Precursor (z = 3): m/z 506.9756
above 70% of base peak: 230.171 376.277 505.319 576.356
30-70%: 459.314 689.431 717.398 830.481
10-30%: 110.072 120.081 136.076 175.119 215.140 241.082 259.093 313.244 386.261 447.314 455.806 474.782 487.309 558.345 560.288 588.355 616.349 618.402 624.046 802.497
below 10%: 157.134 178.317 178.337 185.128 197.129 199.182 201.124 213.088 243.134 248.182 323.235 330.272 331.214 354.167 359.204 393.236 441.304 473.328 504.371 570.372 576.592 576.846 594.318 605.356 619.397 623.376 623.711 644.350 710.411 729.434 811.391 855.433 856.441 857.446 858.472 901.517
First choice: TK(tmt)EELALEK(tmt) [almost certain, 99%]
PTMs: a TMT 6/10/11-plex tag on K2 and a TMT 6/10/11-plex tag on K9
Error: -1.4 ppm
Bonds covered: 7 of 8
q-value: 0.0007
From protein: Bromodomain-containing protein 2 (BRD2, P25440)
Species: Homo sapiens
Residues whose order the peaks leave open: T1-K2
Fragment annotation:
376.277 y1
505.319 y2
618.402 y3
689.431 y4
459.314 b2
588.355 b3
717.398 b4
359.204 b4++
830.481 b5
901.517 b6
487.309 y2-H2O
441.304 b2-H2O
616.349 int(K(tmt)EE)
729.434 int(K(tmt)EEL)
230.171 intact tag

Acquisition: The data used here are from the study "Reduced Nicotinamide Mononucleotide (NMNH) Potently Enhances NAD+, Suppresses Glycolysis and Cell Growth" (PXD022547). The sample comes from Homo sapiens. Conditions of this sample: material: cultured cells. The protease used was trypsin. For these measurements the instrument was Orbitrap Fusion Lumos and fragmentation was done by HCD.